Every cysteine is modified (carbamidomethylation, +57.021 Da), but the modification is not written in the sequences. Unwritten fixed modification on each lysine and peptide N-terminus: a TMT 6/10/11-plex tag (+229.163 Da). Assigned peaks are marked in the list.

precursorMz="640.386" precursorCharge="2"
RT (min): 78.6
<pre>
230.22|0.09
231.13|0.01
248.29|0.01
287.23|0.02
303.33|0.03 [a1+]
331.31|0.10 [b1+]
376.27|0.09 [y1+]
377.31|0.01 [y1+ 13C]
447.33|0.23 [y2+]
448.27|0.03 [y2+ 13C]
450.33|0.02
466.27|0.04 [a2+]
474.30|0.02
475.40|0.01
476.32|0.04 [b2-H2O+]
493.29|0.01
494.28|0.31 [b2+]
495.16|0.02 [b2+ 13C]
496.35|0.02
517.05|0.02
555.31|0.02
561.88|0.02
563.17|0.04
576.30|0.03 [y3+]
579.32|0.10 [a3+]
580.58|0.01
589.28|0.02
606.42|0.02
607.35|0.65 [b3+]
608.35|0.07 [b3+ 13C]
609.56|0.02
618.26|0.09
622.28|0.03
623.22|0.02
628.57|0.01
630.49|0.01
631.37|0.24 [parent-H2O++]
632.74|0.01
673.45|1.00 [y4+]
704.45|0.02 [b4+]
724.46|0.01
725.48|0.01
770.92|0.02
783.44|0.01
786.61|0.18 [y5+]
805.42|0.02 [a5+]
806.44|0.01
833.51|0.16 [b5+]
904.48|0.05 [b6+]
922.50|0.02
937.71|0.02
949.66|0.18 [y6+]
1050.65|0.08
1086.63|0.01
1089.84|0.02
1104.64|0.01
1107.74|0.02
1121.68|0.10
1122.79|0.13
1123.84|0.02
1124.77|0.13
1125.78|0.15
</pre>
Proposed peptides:
  TYLPEAK: 99%
PTMs: only the fixed ones; Elemental formula: C54[13C]8H100N10[15N]2O16; Monoisotopic mass: 1278.7589 Da; Intensity explained: 73%; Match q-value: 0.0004; Protein match: MAPK/MAK/MRK overlapping kinase (PAPYR_1548, A0ABQ8UVT8); Residues: 98-104; Protein's organism: Paratrimastix pyriformis

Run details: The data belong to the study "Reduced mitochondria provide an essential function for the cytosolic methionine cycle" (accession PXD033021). In terms of species, the sample is from Paratrimastix pyriformis. Conditions of this sample: material: cells; tmt channels: differential centrifugation subcellular fractions (LOPIT). Digestion protease: trypsin. The peptide ions were fragmented by CID; the mass spectrometer was Orbitrap Fusion. Fragments were measured at unit resolution, so match them within 0.5 m/z.